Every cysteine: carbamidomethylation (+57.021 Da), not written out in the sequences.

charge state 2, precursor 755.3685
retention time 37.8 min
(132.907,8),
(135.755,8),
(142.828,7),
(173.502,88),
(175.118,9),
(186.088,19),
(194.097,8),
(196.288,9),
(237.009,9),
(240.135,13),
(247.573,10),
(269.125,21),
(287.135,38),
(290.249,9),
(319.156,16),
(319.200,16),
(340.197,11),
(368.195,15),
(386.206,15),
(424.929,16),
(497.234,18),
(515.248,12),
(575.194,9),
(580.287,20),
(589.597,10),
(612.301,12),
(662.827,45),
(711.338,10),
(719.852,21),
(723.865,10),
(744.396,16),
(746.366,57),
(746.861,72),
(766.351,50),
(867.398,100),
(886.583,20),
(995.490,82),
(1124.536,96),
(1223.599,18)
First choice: ANTVEKTGENQYR
Conf.: 0.99
Share of listed intensity explained: 73%
Bonds covered: 9 of 12
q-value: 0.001
Neutral mass: 1508.722 Da
Residues whose order the peaks leave open: G8-E9, N10-Y12
Identified fragments:
(132.907,8) n/a,
(135.755,8) n/a,
(142.828,7) n/a,
(173.502,88) n/a,
(175.118,9) y1,
(186.088,19) b2,
(194.097,8) n/a,
(196.288,9) n/a,
(237.009,9) n/a,
(240.135,13) n/a,
(247.573,10) n/a,
(269.125,21) b3-H2O,
(287.135,38) b3,
(290.249,9) n/a,
(319.156,16) n/a,
(319.200,16) n/a,
(340.197,11) n/a,
(368.195,15) b4-H2O,
(386.206,15) b4,
(424.929,16) n/a,
(497.234,18) b5-H2O,
(515.248,12) b5,
(575.194,9) n/a,
(580.287,20) y4,
(589.597,10) n/a,
(612.301,12) y10^2,
(662.827,45) y11^2,
(711.338,10) y12-NH3^2,
(719.852,21) y12^2,
(723.865,10) n/a,
(744.396,16) b7,
(746.366,57) parent-H2O^2,
(746.861,72) parent-NH3^2,
(766.351,50) y6,
(867.398,100) y7,
(886.583,20) n/a,
(995.490,82) y8,
(1124.536,96) y9,
(1223.599,18) y10

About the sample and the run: Digested with trypsin. Fragmentation technique: HCD.